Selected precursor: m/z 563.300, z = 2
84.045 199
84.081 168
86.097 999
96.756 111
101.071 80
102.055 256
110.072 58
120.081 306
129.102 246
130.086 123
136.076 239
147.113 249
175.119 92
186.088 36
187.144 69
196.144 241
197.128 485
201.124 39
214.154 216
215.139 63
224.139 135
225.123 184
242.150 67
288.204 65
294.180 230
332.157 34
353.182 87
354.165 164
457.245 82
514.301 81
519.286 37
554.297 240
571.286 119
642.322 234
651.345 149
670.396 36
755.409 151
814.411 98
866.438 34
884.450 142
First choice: QLELANYFK 99%
Elemental formula: C53H80N12O15; Monoisotopic mass: 1124.5866 Da; Backbone bonds with an ion: 7 of 8; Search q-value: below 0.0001; Protein match: glutamate carboxypeptidase II (TRIADDRAFT_64334, B3SAI0); Residues: 19-27; Neutral mass: 1124.585 Da; Residues the ladder does not order: Q1-L2
Peak assignments:
ion	m/z
E-H2O immonium	84.045
K-NH3 immonium	84.081
L/I immonium	86.097
a1	101.071
E immonium	102.055
F immonium	120.081
y1-H2O	129.102
y1-NH3	130.086
Y immonium	136.076
y1	147.113
internal AN	186.088
a2	214.154
b2-H2O	224.139
b2-NH3	225.123
b2	242.150
y2	294.180
b3-H2O	353.182
b3-NH3	354.165
y3	457.245
precursor-H2O++	554.297
y4	571.286
y5	642.322
b6-H2O	651.345
y6	755.409
b7-H2O	814.411
y7-H2O	866.438
y7	884.450

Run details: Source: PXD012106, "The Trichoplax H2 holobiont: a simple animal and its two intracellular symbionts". The sample comes from Trichoplax sp. H2. The sample: material: whole animals. The enzyme used for digestion was trypsin. Recorded with HCD fragmentation (instrument: Q Exactive).